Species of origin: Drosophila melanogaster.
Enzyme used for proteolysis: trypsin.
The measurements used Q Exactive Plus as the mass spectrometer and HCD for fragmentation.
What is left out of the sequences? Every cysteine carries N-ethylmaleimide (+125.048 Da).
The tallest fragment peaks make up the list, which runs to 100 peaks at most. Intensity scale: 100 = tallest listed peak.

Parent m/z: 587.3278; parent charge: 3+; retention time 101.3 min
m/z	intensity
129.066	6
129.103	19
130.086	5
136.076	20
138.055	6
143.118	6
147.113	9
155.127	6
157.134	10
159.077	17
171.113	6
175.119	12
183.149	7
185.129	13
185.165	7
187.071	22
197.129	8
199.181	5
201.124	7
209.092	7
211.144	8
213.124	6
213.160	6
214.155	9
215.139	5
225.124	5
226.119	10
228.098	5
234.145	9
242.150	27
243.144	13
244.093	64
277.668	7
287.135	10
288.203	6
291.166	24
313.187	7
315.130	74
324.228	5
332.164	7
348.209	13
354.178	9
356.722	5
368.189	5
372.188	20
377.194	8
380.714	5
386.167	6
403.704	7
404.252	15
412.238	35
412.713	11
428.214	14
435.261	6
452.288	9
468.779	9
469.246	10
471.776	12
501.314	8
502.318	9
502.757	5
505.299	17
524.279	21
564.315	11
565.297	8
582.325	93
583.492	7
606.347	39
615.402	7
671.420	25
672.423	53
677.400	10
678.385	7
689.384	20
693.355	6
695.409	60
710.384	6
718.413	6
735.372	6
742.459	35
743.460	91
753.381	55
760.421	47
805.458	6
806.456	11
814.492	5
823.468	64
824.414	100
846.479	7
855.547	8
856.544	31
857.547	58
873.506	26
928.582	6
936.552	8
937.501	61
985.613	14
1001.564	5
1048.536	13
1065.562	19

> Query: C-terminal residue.
K, lysine.

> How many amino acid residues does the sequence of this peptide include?
It has 16 residues.

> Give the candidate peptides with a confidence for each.
NKEPLIQIAM(ox)TTLGSK
Chance of being right: 0.99

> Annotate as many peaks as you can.
129.103: y1-H2O, 130.086: y1-NH3, 143.118: LG-CO internal, 147.113: y1, 157.134: IA-CO internal, 171.113: LG internal, 183.149: PL-CO internal, 185.129: IA internal, 197.129: TL-H2O internal, 211.144: PL internal, 214.155: IQ-CO internal, 215.139: TL internal, 226.119: b2-NH3, 234.145: y2, 242.150: IQ internal, 243.144: b2, 291.166: y3, 313.187: QIA internal, 324.228: PLI internal, 332.164: IAM(ox) internal, 348.209: b6(2+), 354.178: b3-H2O, 368.189: y7-H2O(2+), 372.188: b3, 377.194: y7(2+), 380.714: y8-CH4SO(2+), 403.704: y8-H2O(2+), 404.252: y4, 412.238: b7(2+), 412.713: y8(2+), 452.288: PLIQ internal, 468.779: b8(2+), 469.246: b4, 505.299: y5, 524.279: y10-H2O(2+), 564.315: b5-H2O, 565.297: b5-NH3, 582.325: b5, 606.347: y6, 677.400: b6-H2O, 678.385: b6-NH3, 689.384: y7-CH4SO, 695.409: b6, 735.372: y7-H2O, 753.381: y7, 760.421: y8-CH4SO, 805.458: b7-H2O, 823.468: b7, 824.414: y8, 873.506: y9-CH4SO, 936.552: b8, 937.501: y9, 1001.564: y10-CH4SO, 1048.536: y10-NH3, 1065.562: y10

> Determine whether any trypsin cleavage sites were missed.
1 missed, following K2.

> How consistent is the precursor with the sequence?
Expected m/z 587.3256; deviation +3.7 ppm.